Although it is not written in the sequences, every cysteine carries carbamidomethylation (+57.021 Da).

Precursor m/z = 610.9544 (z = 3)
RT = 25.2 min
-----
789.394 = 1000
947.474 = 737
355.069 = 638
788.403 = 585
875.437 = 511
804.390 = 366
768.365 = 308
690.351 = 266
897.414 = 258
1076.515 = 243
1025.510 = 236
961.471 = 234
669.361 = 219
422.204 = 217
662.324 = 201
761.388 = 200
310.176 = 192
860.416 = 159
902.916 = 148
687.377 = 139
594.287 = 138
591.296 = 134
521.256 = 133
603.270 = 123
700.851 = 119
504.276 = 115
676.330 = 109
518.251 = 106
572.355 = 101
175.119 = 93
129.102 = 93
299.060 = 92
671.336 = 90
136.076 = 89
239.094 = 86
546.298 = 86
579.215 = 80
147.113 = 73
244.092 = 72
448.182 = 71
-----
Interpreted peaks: 147.113 (y1); 310.176 (y2); 768.365 (y6); 897.414 (y7); 1025.510 (y8); 129.102 (y1-18); 136.076 (imm Y)
Peptide matches:
1. MGDQFINKECANIYK (high)
Elemental formula: C79H123N21O25S2
Theoretical neutral mass: 1829.8440 Da
Matched intensity: 14%
Cleavages seen: 5 of 14
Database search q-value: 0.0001
Organism: Chlamydomonas reinhardtii
Order not fixed by the main ion series: M1-N7, C10-I13

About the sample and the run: This one is from Chlamydomonas reinhardtii. Conditions of this sample: material: cells, membrane-enriched pellet; treatment: control (UV-B blocked); time: 16 h; medium: High Salt Medium. Proteins were digested with trypsin. Mass spectrometer: Q Exactive HF.